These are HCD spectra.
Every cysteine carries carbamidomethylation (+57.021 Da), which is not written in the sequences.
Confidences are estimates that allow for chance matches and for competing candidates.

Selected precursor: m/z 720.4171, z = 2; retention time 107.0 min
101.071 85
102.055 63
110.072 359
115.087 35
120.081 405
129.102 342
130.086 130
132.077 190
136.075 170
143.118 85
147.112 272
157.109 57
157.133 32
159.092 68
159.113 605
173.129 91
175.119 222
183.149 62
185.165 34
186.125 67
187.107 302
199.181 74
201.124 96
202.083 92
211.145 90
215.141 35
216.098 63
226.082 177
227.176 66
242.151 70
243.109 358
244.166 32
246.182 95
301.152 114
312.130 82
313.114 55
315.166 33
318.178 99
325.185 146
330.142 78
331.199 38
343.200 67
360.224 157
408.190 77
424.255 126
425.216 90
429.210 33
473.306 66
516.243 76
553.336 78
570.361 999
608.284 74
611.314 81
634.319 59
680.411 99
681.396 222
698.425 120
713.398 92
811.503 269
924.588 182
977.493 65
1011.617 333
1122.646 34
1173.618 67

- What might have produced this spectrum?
  SVNQSLLQPLNVK - 0.99

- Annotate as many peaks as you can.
  * 101.071 = immonium Q
* 129.102 = y1-H2O
* 130.086 = y1-NH3
* 147.112 = y1
* 159.113 = a2
* 173.129 = internal SL-CO
* 183.149 = internal PL-CO
* 187.107 = b2
* 199.181 = internal LL-CO
* 201.124 = internal SL
* 211.145 = internal PL
* 216.098 = internal QS
* 227.176 = internal LL
* 242.151 = internal LQ
* 243.109 = internal NQ
* 246.182 = y2
* 301.152 = b3
* 312.130 = internal NQS-H2O
* 325.185 = internal PLN
* 330.142 = internal NQS
* 343.200 = y3-NH3
* 360.224 = y3
* 424.255 = internal PLNV
* 429.210 = b4
* 473.306 = y4
* 516.243 = b5
* 553.336 = y5-NH3
* 570.361 = y5
* 611.314 = b6-H2O
* 681.396 = y6-NH3
* 698.425 = y6
* 811.503 = y7
* 924.588 = y8
* 1011.617 = y9
* 1122.646 = y10-NH3

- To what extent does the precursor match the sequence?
  The m/z should be 720.4145 in theory, so the error is +3.7 ppm.